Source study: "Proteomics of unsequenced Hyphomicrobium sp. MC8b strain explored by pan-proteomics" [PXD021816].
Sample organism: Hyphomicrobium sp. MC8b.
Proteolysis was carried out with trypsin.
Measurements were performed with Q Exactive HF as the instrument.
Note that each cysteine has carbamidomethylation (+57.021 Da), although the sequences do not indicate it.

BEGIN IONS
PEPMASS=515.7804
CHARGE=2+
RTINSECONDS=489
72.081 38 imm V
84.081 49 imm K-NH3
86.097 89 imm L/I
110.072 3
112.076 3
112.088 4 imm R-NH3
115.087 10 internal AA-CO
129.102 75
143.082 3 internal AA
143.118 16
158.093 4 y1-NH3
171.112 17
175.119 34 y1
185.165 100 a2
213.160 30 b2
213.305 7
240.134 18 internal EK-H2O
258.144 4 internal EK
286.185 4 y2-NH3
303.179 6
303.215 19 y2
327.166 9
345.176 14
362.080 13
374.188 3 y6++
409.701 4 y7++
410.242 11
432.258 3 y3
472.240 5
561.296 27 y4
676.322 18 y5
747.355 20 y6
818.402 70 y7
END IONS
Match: VLAADEEKR
Reliability: uncertain, 50%
Could also be: VIAADEEKR [uncertain, 50%]
The sequence fits with Ile and with Leu.